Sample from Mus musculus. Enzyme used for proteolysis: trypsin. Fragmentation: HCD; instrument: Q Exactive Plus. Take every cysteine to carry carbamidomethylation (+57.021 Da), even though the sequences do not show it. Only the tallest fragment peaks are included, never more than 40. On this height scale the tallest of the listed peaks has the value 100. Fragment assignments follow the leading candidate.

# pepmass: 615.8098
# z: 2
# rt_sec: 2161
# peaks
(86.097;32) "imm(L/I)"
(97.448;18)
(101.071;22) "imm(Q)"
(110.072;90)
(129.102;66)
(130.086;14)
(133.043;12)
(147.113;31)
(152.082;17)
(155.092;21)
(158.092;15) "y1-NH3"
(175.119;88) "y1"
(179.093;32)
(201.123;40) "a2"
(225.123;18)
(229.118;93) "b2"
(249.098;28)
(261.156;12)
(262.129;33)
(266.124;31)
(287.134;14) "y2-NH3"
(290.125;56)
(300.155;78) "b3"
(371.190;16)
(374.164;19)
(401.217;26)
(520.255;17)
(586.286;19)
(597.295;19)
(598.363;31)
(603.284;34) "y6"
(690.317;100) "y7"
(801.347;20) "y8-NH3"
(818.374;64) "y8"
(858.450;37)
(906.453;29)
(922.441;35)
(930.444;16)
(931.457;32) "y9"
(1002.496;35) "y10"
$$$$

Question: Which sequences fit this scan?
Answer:
* VEALQSGGGQER (high)

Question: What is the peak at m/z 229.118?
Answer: The peak at m/z 229.118 is the ion b2, which here means the first 2 residues (VE), charge 1+.

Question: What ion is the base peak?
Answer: Ion: y7. m/z: 690.317. Corresponds to the last 7 residues (SGGGQER), charge 1+.

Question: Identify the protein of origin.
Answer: Cysteine desulfurase (Nfs1, Q9Z1J3), residues 280 to 291.